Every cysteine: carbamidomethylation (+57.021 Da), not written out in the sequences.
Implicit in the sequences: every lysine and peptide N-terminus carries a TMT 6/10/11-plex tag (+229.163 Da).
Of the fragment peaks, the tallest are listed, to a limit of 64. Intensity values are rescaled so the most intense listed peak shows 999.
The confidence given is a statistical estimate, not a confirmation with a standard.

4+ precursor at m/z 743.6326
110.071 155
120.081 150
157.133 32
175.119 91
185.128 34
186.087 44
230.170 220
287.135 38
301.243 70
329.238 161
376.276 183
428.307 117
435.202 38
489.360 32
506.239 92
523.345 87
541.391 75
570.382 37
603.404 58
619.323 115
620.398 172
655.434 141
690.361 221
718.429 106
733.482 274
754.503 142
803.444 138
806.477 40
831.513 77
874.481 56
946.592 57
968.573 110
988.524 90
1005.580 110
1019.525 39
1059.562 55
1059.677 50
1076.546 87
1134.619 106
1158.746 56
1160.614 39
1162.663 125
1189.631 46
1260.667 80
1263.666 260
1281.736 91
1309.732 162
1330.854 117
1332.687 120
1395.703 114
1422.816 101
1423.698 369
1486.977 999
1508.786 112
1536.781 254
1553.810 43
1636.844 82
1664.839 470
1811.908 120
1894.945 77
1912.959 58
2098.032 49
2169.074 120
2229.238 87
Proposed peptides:
  EGMTKEECLQFTANALALAMER (prob. 99%)
Formula: C121[13C]8H213N31[15N]2O40S3 | Backbone bonds with an ion: 16 of 21 | Protein's organism: Homo sapiens | Precursor neutral mass: 2970.501 Da | Stretches of unproven order: E1-K5, M20-E21
Marked peaks:
ion	m/z
y1	175.12
y3	435.20
y4	506.24
y5	619.32
y6	690.36
y7	803.44
y8	874.48
y9	988.52
y10	1059.56
y11	1160.61
b5	1005.58
b6	1134.62
b7	1263.67
b8	1423.70
b9	1536.78
b10	1664.84
b11	1811.91
b12	1912.96
b14	2098.03
b15	2169.07
y2-NH3	287.14
b12-H2O	1894.95
a8	1395.70
a9	1508.79
a10	1636.84
int AL-CO	157.13
int AL	185.13
int AN	186.09
immonium F	120.08
whole tag	230.17

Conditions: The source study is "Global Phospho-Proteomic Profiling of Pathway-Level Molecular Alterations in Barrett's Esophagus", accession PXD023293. This sample is of Homo sapiens origin. Conditions of this sample: material: esophageal biopsy; multiplexed: Barrett's esophagus, paired adjacent normal and non-Barrett's control biopsies. The sample was digested using trypsin. Acquired on Q Exactive HF-X. Peaks come from MaxQuant's processed lists, in which most multiply charged fragments are given as 1+.